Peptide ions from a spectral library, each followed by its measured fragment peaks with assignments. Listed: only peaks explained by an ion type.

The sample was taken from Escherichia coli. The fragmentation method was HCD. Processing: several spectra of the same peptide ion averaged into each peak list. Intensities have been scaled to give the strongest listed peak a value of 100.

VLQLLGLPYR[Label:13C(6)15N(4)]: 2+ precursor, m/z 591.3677
101.071	81	imm Q
136.075	13	imm Y
185.127	61	y1
185.164	71	a2
199.180	10	internal LL-CO
213.159	36	b2
227.175	12	internal LL
233.128	42	internal PY-CO
261.122	27	internal PY
268.164	4	internal GLP
341.217	34	b3
348.189	5	y2
412.254	4	internal QLLG
445.242	56	y3
454.301	4	b4
558.326	13	y4
615.347	100	y5
728.431	77	y6
841.514	53	y7
952.550	12	y8-NH3
969.572	25	y8
Estimated confidence: 99%